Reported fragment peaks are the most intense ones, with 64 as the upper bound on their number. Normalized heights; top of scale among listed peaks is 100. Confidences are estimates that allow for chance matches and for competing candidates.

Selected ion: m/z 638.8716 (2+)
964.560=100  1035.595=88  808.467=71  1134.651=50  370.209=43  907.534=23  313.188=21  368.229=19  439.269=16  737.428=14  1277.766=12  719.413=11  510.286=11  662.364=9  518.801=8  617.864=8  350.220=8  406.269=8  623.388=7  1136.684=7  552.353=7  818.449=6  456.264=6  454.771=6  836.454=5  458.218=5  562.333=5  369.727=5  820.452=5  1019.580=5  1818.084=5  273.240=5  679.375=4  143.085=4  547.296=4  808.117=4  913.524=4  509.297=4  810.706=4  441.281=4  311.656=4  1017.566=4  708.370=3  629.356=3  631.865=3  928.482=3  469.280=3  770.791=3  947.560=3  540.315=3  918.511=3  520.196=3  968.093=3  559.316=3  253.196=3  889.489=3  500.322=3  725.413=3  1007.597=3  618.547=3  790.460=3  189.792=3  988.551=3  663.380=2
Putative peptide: not identified
Precursor neutral mass: 1275.729 Da

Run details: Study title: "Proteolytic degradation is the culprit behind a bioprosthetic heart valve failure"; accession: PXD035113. Organism(s): Homo sapiens. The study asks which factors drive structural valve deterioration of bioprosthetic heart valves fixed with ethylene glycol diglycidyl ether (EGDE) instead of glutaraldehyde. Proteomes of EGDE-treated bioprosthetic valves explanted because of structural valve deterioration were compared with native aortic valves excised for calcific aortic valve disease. Enzymatic digestion was performed using trypsin. Instrument used: maXis.